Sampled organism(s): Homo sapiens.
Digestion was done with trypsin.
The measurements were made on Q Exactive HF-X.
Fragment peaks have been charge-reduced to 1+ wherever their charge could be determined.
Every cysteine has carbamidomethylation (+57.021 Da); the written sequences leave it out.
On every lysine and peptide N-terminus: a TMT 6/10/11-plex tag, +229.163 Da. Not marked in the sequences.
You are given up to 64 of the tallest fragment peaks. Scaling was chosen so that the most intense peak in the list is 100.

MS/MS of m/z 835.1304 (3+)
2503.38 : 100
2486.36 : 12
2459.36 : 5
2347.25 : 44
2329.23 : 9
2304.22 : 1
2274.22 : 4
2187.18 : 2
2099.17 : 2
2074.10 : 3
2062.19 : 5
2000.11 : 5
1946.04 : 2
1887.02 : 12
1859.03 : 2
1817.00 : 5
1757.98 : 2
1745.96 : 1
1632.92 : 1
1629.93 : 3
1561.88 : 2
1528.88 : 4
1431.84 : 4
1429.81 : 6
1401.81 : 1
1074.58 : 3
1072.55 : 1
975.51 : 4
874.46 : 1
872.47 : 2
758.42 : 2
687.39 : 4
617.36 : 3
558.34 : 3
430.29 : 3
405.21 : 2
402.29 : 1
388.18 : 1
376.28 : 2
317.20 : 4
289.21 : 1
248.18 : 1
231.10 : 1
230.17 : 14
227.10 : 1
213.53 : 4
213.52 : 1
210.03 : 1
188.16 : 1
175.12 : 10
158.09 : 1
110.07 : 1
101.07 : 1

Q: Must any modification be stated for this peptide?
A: Nope.

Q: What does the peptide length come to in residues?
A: The peptide is 18 residues long.

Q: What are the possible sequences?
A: SLQEANAEKVTQEIVTER
Confidence: 0.99
Alternatives: none found

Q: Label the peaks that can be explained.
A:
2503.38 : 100 [p]
2486.36 : 12 [none]
2459.36 : 5 [none]
2347.25 : 44 [none]
2329.23 : 9 [none]
2304.22 : 1 [none]
2274.22 : 4 [none]
2187.18 : 2 [y17]
2099.17 : 2 [b15]
2074.10 : 3 [y16]
2062.19 : 5 [none]
2000.11 : 5 [b14]
1946.04 : 2 [y15]
1887.02 : 12 [b13]
1859.03 : 2 [a13]
1817.00 : 5 [y14]
1757.98 : 2 [b12]
1745.96 : 1 [y13]
1632.92 : 1 [none]
1629.93 : 3 [b11]
1561.88 : 2 [none]
1528.88 : 4 [b10]
1431.84 : 4 [y10]
1429.81 : 6 [b9]
1401.81 : 1 [a9]
1074.58 : 3 [y9]
1072.55 : 1 [b8]
975.51 : 4 [y8]
874.46 : 1 [y7]
872.47 : 2 [b6]
758.42 : 2 [b5]
687.39 : 4 [b4]
617.36 : 3 [y5]
558.34 : 3 [b3]
430.29 : 3 [b2]
405.21 : 2 [y3]
402.29 : 1 [a2]
388.18 : 1 [y3-NH3]
376.28 : 2 [none]
317.20 : 4 [b1]
289.21 : 1 [a1]
248.18 : 1 [none]
231.10 : 1 [none]
230.17 : 14 [tag ion]
227.10 : 1 [none]
213.53 : 4 [none]
213.52 : 1 [none]
210.03 : 1 [none]
188.16 : 1 [none]
175.12 : 10 [y1]
158.09 : 1 [y1-NH3]
110.07 : 1 [none]
101.07 : 1 [immonium Q]

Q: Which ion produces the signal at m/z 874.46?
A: m/z 874.46 represents y7, namely the last 7 residues (QEIVTER), charge 1+.

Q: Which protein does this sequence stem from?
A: Desmoglein-2 (DSG2, Q14126), residues 893 to 910.

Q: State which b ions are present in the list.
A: b1, b2, b3, b4, b5, b6, b8, b9, b10, b11, b12, b13, b14 and b15.

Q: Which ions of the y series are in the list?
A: y1, y3, y5, y7, y8, y9, y10, y13, y14, y15, y16 and y17.